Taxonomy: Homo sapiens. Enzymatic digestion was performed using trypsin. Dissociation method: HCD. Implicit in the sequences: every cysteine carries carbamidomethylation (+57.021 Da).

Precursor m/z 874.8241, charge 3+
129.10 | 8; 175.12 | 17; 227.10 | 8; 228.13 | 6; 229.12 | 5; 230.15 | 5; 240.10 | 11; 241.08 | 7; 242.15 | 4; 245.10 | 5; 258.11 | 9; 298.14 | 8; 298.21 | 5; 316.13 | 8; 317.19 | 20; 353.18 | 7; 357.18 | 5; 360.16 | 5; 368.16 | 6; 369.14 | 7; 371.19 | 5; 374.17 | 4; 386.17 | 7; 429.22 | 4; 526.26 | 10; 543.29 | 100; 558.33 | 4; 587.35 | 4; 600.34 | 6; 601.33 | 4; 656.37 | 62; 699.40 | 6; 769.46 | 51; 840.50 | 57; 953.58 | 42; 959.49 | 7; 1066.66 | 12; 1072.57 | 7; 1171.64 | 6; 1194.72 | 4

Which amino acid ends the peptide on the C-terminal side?
That is arginine (R).

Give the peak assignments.
y1 175.12, y3 317.19, y5 543.29, y6 656.37, y7 769.46, y8 840.50, y9 953.58, y10 1066.66, y11 1194.72, b2 230.15, b5 600.34, b6 699.40, b8 959.49, b9 1072.57, b10 1171.64, y5-NH3 526.26, internal PE 227.10, internal VQ 228.13, internal VE 229.12, internal EQ-H2O 240.10, internal QI 242.15, internal EQ 258.11, internal PEA 298.14, internal LLA 298.21, internal EQI-H2O 353.18, internal VQE 357.18, internal VEM 360.16, internal QEQ-H2O 368.16, internal EQI 371.19, internal EML 374.17, internal QEQ 386.17

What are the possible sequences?
TKEQIVEMLVQEQLLAILPEAAR
ID confidence: very high, 99%

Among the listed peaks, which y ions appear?
y1, y3, y5, y6, y7, y8, y9, y10 and y11.

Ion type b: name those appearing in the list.
b2, b5, b6, b8, b9 and b10.

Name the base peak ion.
The annotation at m/z 543.29 is y5, which stands for the last 5 residues (PEAAR), charge 1+.

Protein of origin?
SCAN domain-containing protein 1 (SCAND1, P57086), residues 143 to 165.